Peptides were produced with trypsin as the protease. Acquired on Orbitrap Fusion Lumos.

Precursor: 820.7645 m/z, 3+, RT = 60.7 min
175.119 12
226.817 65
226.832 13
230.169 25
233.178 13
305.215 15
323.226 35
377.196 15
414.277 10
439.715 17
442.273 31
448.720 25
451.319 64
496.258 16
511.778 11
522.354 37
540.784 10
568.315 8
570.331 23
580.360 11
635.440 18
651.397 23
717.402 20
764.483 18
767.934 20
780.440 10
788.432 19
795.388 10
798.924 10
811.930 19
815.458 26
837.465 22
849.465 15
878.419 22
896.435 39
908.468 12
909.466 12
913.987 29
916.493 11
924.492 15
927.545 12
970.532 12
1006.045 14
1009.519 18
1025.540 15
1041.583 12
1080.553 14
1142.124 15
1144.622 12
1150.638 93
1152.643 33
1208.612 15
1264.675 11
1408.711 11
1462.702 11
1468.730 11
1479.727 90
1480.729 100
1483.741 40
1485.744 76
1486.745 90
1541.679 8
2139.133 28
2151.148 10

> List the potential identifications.
#1 [+304.2071]-LM[+15.9949]DDTIAQVQTSGEAEK[+304.2071] 99%

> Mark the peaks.
| m/z | ion |
|---|---|
| 305.215 | tag ion |
| 451.319 | y1 |
| 580.360 | y2 |
| 651.397 | y3 |
| 780.440 | y4 |
| 795.388 | b4 |
| 837.465 | y5 |
| 878.419 | b5-H2O |
| 896.435 | b5 |
| 924.492 | y6 |
| 1009.519 | b6 |
| 1025.540 | y7 |
| 1080.553 | b7 |
| 1208.612 | b8 |

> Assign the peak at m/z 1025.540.
Peak at m/z 1025.540, assigned y7: the last 7 residues (TSGEAEK), charge 1+.

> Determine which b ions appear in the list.
b4, b5, b6, b7 and b8.